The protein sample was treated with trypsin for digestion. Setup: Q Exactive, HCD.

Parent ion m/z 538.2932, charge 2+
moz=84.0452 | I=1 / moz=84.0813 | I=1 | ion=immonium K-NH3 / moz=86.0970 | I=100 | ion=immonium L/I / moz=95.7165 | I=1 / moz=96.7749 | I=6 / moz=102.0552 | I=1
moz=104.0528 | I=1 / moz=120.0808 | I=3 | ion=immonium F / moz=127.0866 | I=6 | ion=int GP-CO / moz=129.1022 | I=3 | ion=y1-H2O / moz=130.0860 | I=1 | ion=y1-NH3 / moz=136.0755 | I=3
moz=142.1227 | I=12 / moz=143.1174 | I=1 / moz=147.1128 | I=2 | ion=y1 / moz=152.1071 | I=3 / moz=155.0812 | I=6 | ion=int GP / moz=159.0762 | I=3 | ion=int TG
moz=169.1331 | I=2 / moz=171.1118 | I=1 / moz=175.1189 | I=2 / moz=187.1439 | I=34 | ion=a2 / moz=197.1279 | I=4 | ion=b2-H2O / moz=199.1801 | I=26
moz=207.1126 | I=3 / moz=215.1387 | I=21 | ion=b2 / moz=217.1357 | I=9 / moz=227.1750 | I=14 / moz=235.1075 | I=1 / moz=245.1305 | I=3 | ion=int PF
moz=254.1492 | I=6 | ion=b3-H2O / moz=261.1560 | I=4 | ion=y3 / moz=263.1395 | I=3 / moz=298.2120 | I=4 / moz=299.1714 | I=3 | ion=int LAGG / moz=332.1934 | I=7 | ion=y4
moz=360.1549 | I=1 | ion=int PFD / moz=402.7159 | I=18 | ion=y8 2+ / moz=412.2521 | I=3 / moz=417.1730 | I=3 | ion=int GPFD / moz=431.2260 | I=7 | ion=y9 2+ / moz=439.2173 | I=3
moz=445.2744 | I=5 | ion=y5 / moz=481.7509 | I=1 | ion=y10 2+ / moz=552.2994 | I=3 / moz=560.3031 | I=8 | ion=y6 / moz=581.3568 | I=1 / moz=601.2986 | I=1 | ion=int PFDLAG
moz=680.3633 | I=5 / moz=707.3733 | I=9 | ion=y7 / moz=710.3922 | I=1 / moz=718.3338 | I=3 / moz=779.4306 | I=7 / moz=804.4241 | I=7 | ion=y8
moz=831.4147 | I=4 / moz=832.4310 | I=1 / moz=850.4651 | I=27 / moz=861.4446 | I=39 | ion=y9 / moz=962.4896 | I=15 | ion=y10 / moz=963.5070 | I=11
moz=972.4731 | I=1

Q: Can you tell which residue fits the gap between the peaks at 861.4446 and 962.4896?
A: The separation is 101.0450, consistent with threonine (T) at residue mass 101.0477.

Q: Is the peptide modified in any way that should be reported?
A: No modifications to list.

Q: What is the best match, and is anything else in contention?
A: {"ITGPFDLAGGK": 0.99}

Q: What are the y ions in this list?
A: y1, y3, y4, y5, y6, y7, y8, y9 and y10.

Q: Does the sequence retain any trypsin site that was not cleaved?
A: None present.

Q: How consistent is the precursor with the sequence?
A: The calculated m/z is 538.2928, so the error is +0.8 ppm.